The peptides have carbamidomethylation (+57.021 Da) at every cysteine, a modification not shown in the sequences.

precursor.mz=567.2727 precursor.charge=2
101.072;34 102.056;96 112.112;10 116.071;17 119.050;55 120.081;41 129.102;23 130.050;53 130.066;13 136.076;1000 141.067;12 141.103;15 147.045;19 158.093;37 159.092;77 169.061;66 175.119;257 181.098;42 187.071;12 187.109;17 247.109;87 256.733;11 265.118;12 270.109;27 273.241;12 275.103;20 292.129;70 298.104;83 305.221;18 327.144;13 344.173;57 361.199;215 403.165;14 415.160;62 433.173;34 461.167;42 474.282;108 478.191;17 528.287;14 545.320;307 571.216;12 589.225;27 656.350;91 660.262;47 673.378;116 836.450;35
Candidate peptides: {"(pyro)-QGEYQALWR": 0.99}
Elemental formula: C52H72N14O15 | Precursor error: +0.6 ppm | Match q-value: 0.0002 | From protein: Beta protein (H16_A0011, Q0KFQ8) | Residues: 61-69 | Species: Cupriavidus necator | Observed mass: 1132.531 Da | Residues the ladder does not order: Q1-G2
Assigned peaks:
101.072	imm Q
102.056	imm E
136.076	imm Y
141.067	a2
158.093	y1-NH3
159.092	imm W
169.061	b2
175.119	y1
187.071	GE internal
270.109	a3
292.129	YQ internal
298.104	b3
344.173	y2-NH3
361.199	y2
433.173	a4
461.167	b4
474.282	y3
478.191	GEYQ internal
545.320	y4
571.216	b5-H2O
589.225	b5
656.350	y5-NH3
660.262	b6
673.378	y5
836.450	y6

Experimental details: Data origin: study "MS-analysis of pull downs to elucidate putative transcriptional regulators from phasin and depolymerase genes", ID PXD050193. The sample was obtained from Cupriavidus necator H16. Conditions of this sample: strain: Re2058/pCB113 (derived from H16); material: promoter pull-down eluate from crude protein extract; medium: mineral salts medium with canola oil and urea; treatment: promoter DNA pull-down. The peptides result from digestion with trypsin. The instrument in this experiment was Q Exactive HF. Fragments with a clear isotope pattern were recalculated as singly charged ions.